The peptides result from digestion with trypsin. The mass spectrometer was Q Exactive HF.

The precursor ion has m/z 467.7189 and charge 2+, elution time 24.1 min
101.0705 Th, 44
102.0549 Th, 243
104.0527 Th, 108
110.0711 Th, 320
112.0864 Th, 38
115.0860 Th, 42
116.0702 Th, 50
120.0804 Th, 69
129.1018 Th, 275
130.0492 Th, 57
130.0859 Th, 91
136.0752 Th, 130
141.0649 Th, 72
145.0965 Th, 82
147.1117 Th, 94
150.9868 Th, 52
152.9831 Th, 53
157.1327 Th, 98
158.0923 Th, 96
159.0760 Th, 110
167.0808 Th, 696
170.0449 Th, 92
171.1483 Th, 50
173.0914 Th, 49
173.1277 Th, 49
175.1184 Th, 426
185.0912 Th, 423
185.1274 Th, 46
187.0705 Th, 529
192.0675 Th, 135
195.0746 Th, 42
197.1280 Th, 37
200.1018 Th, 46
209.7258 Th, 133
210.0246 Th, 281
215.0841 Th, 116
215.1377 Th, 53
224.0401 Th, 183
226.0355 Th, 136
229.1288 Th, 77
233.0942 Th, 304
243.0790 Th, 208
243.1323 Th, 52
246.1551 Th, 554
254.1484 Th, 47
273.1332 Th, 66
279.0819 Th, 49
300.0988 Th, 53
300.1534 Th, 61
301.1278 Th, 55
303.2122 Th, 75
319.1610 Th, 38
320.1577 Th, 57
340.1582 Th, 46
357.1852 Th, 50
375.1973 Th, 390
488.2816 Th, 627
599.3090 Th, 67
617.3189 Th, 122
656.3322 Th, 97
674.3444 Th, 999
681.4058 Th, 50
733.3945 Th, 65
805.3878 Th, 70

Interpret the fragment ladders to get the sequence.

The precursor at m/z 467.7189 with charge 2+ has a neutral mass of 933.423 Da.

From a start of water plus a proton (19.018), the y ions read from the C-terminal end:
y1 175.1184: +156.1006 = R
y2 246.1551: +71.0367 = A
y3 375.1973: +129.0422 = E
y4 488.2816: +113.0843 = L/I
y5 617.3189: +129.0373 = E
y6 674.3444: +57.0255 = G
y7 805.3878: +131.0434 = M
The whole peptide (MH+) lies 129.04 above the last y ion, matching E

Spectrum assigned to EMGELEAR (calc. 933.423 Da). The mass differences alone cannot distinguish L from I.

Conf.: almost certain, 98%
Fragment ions: 102.0549 = a1+, 104.0527 = imm(M), 112.0864 = imm(R-NH3), 158.0923 = y1-NH3+, 159.0760 = int GE-CO, 175.1184 = y1+, 187.0705 = int GE, 215.1377 = int EL-CO, 229.1288 = y2-NH3+, 233.0942 = a2+, 243.0790 = b2-H2O+, 243.1323 = int EL, 246.1551 = y2+, 300.0988 = b3-H2O+, 300.1534 = int GEL, 357.1852 = y3-H2O+, 375.1973 = y3+, 488.2816 = y4+, 599.3090 = y5-H2O+, 617.3189 = y5+, 656.3322 = y6-H2O+, 674.3444 = y6+, 805.3878 = y7+